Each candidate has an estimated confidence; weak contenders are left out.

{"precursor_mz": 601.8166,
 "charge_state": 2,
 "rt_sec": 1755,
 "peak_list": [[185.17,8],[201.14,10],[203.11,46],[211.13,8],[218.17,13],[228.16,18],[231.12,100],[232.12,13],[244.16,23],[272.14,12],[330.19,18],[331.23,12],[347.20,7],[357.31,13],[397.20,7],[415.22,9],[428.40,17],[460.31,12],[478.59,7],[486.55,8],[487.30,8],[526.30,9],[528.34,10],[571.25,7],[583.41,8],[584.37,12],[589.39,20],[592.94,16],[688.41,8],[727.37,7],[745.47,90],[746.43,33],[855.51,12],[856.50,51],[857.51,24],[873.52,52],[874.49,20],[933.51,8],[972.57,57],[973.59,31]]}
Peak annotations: 218.17 (y2), 331.23 (y3), 460.31 (y4), 589.39 (y5), 688.41 (y6), 745.47 (y7), 873.52 (y8), 972.57 (y9), 231.12 (b2), 330.19 (b3), 201.14 (y2-NH3), 571.25 (y5-H2O), 727.37 (y7-H2O), 855.51 (y8-H2O), 856.50 (y8-NH3), 428.40 (y8-H2O(2+)), 203.11 (a2), 592.94 (parent-H2O(2+)), 746.43 (y7 13C), 857.51 (y8-NH3 13C), 874.49 (y8 13C), 973.59 (y9 13C)
Proposed peptide: TEVQGVEELAK (99%)
Chemical formula: C51H87N13O20
Theoretical neutral mass: 1201.6190 Da
Error: -0.3 ppm
Share of listed intensity explained: 78%
Cleavages seen: 8 of 10
Stretches of unproven order: T1-E2, A10-K11

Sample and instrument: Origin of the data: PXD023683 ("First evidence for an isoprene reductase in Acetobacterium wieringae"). Recorded for this sample: organism: enrichment culture (Acetobacterium wieringae and Comamonas sp.); material: cells; medium: H2/bicarbonate minimal medium; treatment: no isoprene; time: 10 days. Cleaved with trypsin. Acquired on Orbitrap Fusion Lumos with HCD. Expect fragment mass errors of up to 0.5 m/z.